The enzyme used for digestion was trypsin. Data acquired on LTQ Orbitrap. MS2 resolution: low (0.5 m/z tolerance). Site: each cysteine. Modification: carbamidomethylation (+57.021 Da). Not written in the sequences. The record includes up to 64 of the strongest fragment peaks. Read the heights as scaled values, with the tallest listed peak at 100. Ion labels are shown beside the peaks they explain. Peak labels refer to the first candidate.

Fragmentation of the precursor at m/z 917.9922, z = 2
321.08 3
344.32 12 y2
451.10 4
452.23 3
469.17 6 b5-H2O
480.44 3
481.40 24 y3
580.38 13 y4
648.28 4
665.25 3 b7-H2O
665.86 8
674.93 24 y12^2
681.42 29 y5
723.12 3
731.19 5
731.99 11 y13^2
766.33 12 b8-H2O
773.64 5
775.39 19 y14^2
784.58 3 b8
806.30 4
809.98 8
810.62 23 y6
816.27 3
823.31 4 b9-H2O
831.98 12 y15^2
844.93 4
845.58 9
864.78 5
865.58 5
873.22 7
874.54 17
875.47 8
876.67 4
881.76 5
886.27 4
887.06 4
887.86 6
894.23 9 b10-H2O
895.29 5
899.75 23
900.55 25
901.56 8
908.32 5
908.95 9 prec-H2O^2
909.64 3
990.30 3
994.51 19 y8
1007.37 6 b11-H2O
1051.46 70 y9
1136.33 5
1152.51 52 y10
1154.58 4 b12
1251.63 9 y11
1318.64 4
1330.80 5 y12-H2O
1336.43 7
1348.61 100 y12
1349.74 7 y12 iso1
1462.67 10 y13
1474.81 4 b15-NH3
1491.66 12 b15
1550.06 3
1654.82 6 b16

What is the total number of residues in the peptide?
Residue count: 17.

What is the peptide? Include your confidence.
ATISNPVTGALETVHYR[Label:13C(6)]
Estimated probability: 99%
Other candidates: -

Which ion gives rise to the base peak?
It is y12 at m/z 1348.61: the last 12 residues (PVTGALETVHYR), charge 1+.

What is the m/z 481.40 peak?
It is y3 at m/z 481.40: the last 3 residues (HYR), charge 1+.

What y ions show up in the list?
y2, y3, y4, y5, y6, y8, y9, y10, y11, y12, y13, y14 and y15.

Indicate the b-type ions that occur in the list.
b8, b12, b15 and b16.